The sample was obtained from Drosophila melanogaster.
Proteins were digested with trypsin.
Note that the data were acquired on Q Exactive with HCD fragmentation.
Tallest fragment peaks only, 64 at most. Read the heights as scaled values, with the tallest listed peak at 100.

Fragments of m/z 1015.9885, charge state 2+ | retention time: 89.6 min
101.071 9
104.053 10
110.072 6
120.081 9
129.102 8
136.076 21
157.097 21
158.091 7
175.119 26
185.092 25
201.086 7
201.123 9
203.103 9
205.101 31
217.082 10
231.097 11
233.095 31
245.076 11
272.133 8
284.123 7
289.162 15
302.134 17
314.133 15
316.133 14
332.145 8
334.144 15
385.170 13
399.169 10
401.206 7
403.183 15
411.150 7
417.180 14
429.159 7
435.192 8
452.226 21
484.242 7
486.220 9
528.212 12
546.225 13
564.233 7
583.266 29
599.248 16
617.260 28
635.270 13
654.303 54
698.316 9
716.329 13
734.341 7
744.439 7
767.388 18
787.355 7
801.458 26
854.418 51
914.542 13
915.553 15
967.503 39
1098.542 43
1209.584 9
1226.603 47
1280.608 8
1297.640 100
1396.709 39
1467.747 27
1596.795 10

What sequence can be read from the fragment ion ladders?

The precursor's neutral mass is 2029.962 Da, given m/z 1015.9885 and charge 2+.

The y ions, taken from the C-terminus, build up from water plus a proton (19.018):
y1 175.119: +156.101 = R
y2 289.162: +114.043 = N
y3 452.226: +163.064 = Y
y4 583.266: +131.040 = M
y5 654.303: +71.037 = A
y6 767.388: +113.085 = L/I
y7 854.418: +87.030 = S
y8 967.503: +113.085 = L/I
y9 1098.542: +131.039 = M
y10 1226.603: +128.061 = Q
y11 1297.640: +71.037 = A
y12 1396.709: +99.069 = V
y13 1467.747: +71.038 = A
y14 1596.795: +129.048 = E
Interval from the last y ion to the full peptide (MH+): 434.17 = residues left unassigned

b-ion series, N-terminus onward, starting at 1.007 (a proton):
b2 233.095: +232.088 = tentatively M + T, order unknown
b3 334.144: +101.049 = T
b4 435.192: +101.048 = T
b5 564.233: +129.041 = E
b6 635.270: +71.037 = A
b7 734.341: +99.071 = V

Result: [232.088]TTEAVAQMLSLAMYNR, incomplete where a mass is shown. L = Leu or Ile.

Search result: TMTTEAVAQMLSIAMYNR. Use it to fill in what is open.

232.088 Da is TM, whose residues add up to 232.088.
The peptide's calculated mass is 2029.964 Da.

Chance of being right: 99%
Ion assignments: y1 +R at 175.119 | y2 +N at 289.162 | y3 +Y at 452.226 | y4 +M at 583.266 | y5 +A at 654.303 | y6 +I at 767.388 | y7 +S at 854.418 | y8 +L at 967.503 | y9 +M at 1098.542 | y10 +Q at 1226.603 | y11 +A at 1297.640 | y12 +V at 1396.709 | y13 +A at 1467.747 | y14 +E at 1596.795 | b2 +TM at 233.095 | b3 +T at 334.144 | b4 +T at 435.192 | b5 +E at 564.233 | b6 +A at 635.270 | b7 +V at 734.341 | y1-NH3 at 158.091 | y2-NH3 at 272.133 | y10-NH3 at 1209.584 | y11-NH3 at 1280.608 | b3-H2O at 316.133 | b4-H2O at 417.180 | b5-H2O at 546.225 | b6-H2O at 617.260 | b7-H2O at 716.329 | a2 at 205.101 | int. TT-H2O at 185.092 | int. EA at 201.086 | int. LS at 201.123 | int. TT at 203.103 | int. TE at 231.097 | int. TEA-H2O at 284.123 | int. TEA at 302.134 | int. TTE-H2O at 314.133 | int. TTE at 332.145 | int. TEAV at 401.206 | int. TTEA at 403.183 | imm. Q at 101.071 | imm. M at 104.053 | imm. Y at 136.076